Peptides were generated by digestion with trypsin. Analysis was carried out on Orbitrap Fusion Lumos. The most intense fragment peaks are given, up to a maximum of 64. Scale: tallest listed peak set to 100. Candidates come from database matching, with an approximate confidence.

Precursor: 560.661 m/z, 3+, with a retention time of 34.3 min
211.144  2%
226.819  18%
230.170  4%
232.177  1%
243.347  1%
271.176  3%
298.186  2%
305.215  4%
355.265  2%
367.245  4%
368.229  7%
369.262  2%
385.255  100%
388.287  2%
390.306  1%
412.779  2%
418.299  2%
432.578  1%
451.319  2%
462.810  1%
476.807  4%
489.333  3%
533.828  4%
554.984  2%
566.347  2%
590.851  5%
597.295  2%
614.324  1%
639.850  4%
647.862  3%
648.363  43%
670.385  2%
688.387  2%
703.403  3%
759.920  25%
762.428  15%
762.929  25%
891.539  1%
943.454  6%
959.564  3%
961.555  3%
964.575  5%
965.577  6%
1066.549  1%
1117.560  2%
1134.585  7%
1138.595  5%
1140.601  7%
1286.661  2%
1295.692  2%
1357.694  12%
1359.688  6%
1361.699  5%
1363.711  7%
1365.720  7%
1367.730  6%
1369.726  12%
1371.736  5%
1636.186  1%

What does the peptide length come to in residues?
Number of residues: 9.

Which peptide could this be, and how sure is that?
(+304.21)-K(+304.21)SQNNDPIR (99%)

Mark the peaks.
385.255 = y3; 614.324 = y5; 943.454 = y8; 369.262 = b1^2+; 412.779 = b2^2+; 476.807 = b3^2+; 533.828 = b4^2+; 590.851 = b5^2+; 648.363 = b6^2+; 271.176 = y2-NH3; 367.245 = y3-H2O; 368.229 = y3-NH3; 597.295 = y5-NH3; 639.850 = b6-NH3^2+; 554.984 = prec-NH3^3+; 211.144 = PI internal; 305.215 = intact tag

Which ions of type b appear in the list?
b1, b2, b3, b4, b5 and b6.